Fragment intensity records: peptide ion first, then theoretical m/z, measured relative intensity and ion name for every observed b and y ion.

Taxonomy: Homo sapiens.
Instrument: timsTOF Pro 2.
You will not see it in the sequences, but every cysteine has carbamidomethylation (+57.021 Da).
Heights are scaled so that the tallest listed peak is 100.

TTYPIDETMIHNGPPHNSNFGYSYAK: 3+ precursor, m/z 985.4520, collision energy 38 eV
> 463.219=30 b4
> 468.245=41 y4
> 576.303=50 b5
> 644.291=43 y11 2+
> 688.330=39 y6
> 691.330=27 b6
> 741.344=100 y13 2+
> 769.855=47 y14 2+
> 826.876=90 y15 2+
> 835.398=10 y7
> 895.406=50 y16 2+
> 951.948=68 y17 2+
> 1036.473=21 y9
> 1067.992=38 y19 2+
> 1132.513=50 y20 2+
> 1134.013=59 b20 2+
> 1150.516=47 y10
> 1165.545=60 b10
> 1190.027=27 y21 2+
> 1246.569=40 y22 2+
> 1287.575=32 y11
> 1295.095=75 y23 2+
> 1369.103=55 b24 2+
> 1376.627=29 y24 2+

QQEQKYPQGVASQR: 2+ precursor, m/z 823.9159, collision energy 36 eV
> 386.167=96 b3
> 461.247=57 y4
> 617.337=87 y6
> 642.321=49 b5
> 745.395=100 y7
> 805.384=87 b6
> 842.448=67 y8
> 1005.511=78 y9
> 1133.606=36 y10

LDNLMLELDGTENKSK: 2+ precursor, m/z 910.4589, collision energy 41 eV
> 343.161=83 b3
> 456.245=38 b4
> 587.286=100 b5
> 605.325=45 y5
> 700.370=30 b6
> 706.373=51 y6
> 763.394=100 y7
> 829.412=37 b7
> 878.421=14 y8
> 942.496=63 b8
> 991.505=48 y9
> 1057.523=52 b9
> 1120.548=73 y10
> 1215.593=65 b11
> 1233.632=100 y11
> 1364.673=66 y12

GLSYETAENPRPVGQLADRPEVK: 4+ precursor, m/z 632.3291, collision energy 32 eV
> 258.145=12 b3
> 314.692=14 y5 2+
> 421.208=8 b4
> 464.267=18 y8 2+
> 472.277=17 y4
> 528.296=19 y9 2+
> 550.251=21 b5
> 556.807=13 y10 2+
> 628.378=11 y5
> 651.298=14 b6
> 654.867=19 y12 2+
> 658.318=12 b12 2+
> 722.336=14 b7
> 732.918=17 y13 2+
> 743.405=11 y6
> 781.444=54 y14 2+
> 814.442=28 y7
> 838.466=49 y15 2+
> 892.452=12 b17 2+
> 902.987=100 y16 2+
> 927.526=11 y8
> 938.505=35 y17 2+
> 989.029=73 y18 2+
> 1053.551=35 y19 2+
> 1055.584=10 y9
> 1062.474=2 b10
> 1112.606=5 y10
> 1135.082=19 y20 2+
> 1141.064=13 b21 2+
> 1308.727=6 y12

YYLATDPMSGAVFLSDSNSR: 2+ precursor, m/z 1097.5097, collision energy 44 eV
> 665.285=67 y6
> 727.330=41 b6
> 778.369=70 y7
> 925.437=100 y8
> 955.423=74 b8
> 1024.506=26 y9
> 1095.543=39 y10

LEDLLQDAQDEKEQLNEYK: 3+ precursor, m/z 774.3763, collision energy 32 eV
> 243.134=49 b2
> 358.161=52 b3
> 471.245=93 b4
> 526.275=22 y8 2+
> 553.262=15 y4
> 584.329=58 b5
> 590.796=20 y9 2+
> 648.309=15 y10 2+
> 666.346=4 y5
> 712.339=25 y11 2+
> 712.388=40 b6
> 747.857=49 y12 2+
> 764.362=22 b13 2+
> 794.404=33 y6
> 805.371=51 y13 2+
> 827.415=26 b7
> 828.392=12 b14 2+
> 869.400=100 y14 2+
> 884.934=30 b15 2+
> 898.452=22 b8
> 923.447=30 y7
> 925.942=84 y15 2+
> 941.955=22 b16 2+
> 982.484=75 y16 2+
> 1006.476=5 b17 2+
> 1026.510=16 b9
> 1039.997=73 y17 2+
> 1051.542=22 y8
> 1104.519=26 y18 2+
> 1141.537=16 b10
> 1180.584=10 y9

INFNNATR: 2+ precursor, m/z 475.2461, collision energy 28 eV
> 276.167=23 y2
> 347.204=13 y3
> 375.203=8 b3
> 461.247=55 y4
> 575.290=34 y5
> 674.326=29 b6
> 722.358=84 y6
> 836.401=100 y7

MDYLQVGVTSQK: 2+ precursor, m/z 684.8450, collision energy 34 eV
> 247.075=50 b2
> 275.171=56 y2
> 410.138=37 b3
> 463.251=37 y4
> 523.222=71 b4
> 562.320=42 y5
> 619.341=60 y6
> 651.281=37 b5
> 718.409=100 y7
> 750.349=39 b6
> 846.468=41 y8
> 906.439=78 b8
> 959.552=24 y9
> 1007.487=10 b9
> 1094.519=39 b10
> 1122.615=35 y10

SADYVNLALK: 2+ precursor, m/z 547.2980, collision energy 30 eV
> 260.197=16 y2
> 274.103=9 b3
> 331.234=18 y3
> 437.167=18 b4
> 444.318=4 y4
> 536.235=24 b5
> 558.361=20 y5
> 657.429=39 y6
> 763.362=15 b7
> 820.493=32 y7
> 834.399=4 b8
> 935.520=100 y8
> 947.483=5 b9
> 1006.557=8 y9